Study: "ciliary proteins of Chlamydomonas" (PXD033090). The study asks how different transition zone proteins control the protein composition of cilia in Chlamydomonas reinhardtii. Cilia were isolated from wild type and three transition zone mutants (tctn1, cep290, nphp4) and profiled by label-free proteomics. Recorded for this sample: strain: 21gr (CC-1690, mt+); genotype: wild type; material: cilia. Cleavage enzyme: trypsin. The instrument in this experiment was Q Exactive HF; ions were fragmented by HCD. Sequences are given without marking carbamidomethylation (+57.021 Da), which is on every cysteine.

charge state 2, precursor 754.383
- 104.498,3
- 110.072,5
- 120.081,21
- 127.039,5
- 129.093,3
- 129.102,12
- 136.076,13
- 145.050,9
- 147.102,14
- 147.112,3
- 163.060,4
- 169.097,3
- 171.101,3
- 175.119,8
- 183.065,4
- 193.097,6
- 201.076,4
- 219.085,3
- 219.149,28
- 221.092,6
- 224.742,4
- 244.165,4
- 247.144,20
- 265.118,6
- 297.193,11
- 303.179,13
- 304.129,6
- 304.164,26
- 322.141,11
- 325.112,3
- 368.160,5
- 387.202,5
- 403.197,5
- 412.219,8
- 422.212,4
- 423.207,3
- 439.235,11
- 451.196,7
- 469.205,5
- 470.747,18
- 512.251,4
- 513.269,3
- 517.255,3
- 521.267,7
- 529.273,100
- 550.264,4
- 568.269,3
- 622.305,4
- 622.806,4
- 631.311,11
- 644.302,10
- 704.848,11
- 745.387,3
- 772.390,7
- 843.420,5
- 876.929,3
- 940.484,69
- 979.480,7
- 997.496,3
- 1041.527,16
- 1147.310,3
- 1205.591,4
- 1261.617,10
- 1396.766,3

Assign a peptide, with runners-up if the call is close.
* VFGYTPAKDPEGAR | 0.99

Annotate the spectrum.
  529.273 y5
  940.484 y9
  219.149 a2
  304.164 b3
  120.081 imm(F)
  247.144 b2
  470.747 y9++
  1041.527 y10
  303.179 y3
  136.076 imm(Y)
  631.311 y12++
  704.848 y13++
  297.193 internal-PAK
  322.141 internal-GYT
  644.302 y6
  1261.617 y12
  175.119 y1
  412.219 internal-PAKD
  521.267 y10++
  772.390 y7
  979.480 b9
  193.097 internal-GY-CO
  304.129 internal-GYT-H2O
  221.092 internal-GY
  265.118 internal-YT
  843.420 y8
  469.205 internal-FGYT
  368.160 internal-FGY
  622.806 b12-H2O++
  512.251 y5-NH3
  622.305 y12-H2O++
  1205.591 b11
  550.264 b5-H2O
  422.212 y8++
  745.387 precursor-H2O++
  169.097 internal-PA
  568.269 b5

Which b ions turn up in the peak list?
b2, b3, b5, b9 and b11.